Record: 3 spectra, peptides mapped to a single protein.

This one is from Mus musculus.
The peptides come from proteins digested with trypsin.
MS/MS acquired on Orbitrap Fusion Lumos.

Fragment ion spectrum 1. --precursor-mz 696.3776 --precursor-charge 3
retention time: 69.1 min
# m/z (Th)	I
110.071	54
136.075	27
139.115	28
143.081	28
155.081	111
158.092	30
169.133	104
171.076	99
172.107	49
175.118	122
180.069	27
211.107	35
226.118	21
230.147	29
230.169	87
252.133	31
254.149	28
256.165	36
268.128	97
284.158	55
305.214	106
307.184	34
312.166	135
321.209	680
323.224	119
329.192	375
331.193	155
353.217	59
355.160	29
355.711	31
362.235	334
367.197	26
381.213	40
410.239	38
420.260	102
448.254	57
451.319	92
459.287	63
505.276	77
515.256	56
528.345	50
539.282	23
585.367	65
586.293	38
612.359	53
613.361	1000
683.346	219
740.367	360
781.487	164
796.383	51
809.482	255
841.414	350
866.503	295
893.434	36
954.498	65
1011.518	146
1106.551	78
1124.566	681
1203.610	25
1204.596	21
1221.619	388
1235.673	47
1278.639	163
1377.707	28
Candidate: (tmtpro)-GPPGPVGPP(ox)GLTGPAGEPGR (confidence 0.90)
Labelled peaks: internal P(ox)G-CO (143.08) | internal PG (155.08) | y1-NH3 (158.09) | internal P(ox)G (171.08) | y1 (175.12) | internal PP(ox) (211.11) | internal GPA (226.12) | internal PPG (252.13) | internal GPV (254.15) | internal GPP(ox) (268.13) | internal P(ox)GL (284.16) | tag ion (305.21) | y3-NH3 (312.17) | y3 (329.19) | internal PAGE (355.16) | b1 (362.24) | internal VGPP(ox) (367.20) | internal PP(ox)GL (381.21) | internal PPGPV (448.25) | b2 (459.29) | internal PPGPVG (505.28) | y5 (515.26) | a3 (528.35) | internal PP(ox)GLTG (539.28) | a4 (585.37) | y6 (586.29) | b4 (613.36) | y7 (683.35) | y8 (740.37) | a6 (781.49) | b6 (809.48) | y9 (841.41) | b7 (866.50) | y10 (954.50) | y11 (1011.52) | y12-H2O (1106.55) | y12 (1124.57) | y13-H2O (1203.61) | y13-NH3 (1204.60) | y13 (1221.62) | y14 (1278.64) | y15 (1377.71)

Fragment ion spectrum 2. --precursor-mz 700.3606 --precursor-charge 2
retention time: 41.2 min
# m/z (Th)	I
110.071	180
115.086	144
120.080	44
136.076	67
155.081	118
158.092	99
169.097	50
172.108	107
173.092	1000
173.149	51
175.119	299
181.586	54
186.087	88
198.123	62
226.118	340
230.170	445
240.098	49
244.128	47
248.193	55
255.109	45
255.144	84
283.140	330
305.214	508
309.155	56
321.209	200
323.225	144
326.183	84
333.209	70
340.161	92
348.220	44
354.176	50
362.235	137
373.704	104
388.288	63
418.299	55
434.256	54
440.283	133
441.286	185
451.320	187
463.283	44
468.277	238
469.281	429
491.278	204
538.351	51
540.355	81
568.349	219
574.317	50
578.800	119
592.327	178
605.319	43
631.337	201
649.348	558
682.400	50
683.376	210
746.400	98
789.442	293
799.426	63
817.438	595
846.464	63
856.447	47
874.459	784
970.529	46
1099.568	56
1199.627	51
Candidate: (tmtpro)-GETGPAGPQGAPG (confidence 0.99)
Labelled peaks: y2-H2O (155.08) | y2 (173.09) | y3-H2O (226.12) | y3 (244.13) | y4-H2O (283.14) | tag ion (305.21) | internal GPQG (340.16) | internal AGPQ (354.18) | b1 (362.24) | a2 (463.28) | b2 (491.28) | b3-H2O (574.32) | b3 (592.33) | b4-H2O (631.34) | b4 (649.35) | b5 (746.40) | a6 (789.44) | b6-H2O (799.43) | b6 (817.44) | a7 (846.46) | b7-H2O (856.45) | b7 (874.46) | b9 (1099.57)

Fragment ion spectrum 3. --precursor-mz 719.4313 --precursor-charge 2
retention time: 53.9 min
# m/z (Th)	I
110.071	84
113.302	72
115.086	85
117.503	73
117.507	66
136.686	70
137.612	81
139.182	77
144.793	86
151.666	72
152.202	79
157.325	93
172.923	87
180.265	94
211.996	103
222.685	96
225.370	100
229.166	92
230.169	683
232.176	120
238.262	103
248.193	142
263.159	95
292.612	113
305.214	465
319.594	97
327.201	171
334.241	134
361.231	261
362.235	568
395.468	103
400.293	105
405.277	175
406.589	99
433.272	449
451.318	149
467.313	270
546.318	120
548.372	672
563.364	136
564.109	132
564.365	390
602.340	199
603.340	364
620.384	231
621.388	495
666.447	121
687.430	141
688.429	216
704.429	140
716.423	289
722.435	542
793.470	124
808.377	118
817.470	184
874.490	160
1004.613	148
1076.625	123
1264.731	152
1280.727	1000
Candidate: (tmtpro)-GPSGLTGP(ox)K(tmtpro) (confidence 0.90)
Labelled peaks: tag ion (305.21) | a1 (334.24) | b1 (362.24) | y1 (451.32) | b3 (546.32) | y2 (564.37) | b4 (603.34) | y3 (621.39) | a5 (688.43) | y4-H2O (704.43) | b5 (716.42) | y4 (722.44) | b6 (817.47) | b7 (874.49) | y8 (1076.63)

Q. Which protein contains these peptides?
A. Collagen alpha-1(II) chain (Col2a1, P28481).

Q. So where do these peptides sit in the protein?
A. GETGPAGPQGAPG (471-483), GPSGLTGPK (534-542), GPPGPVGPPGLTGPAGEPGR (1017-1036).

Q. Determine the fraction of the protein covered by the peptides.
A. Residues covered: 42; residues in the protein: 1487; coverage: 3%.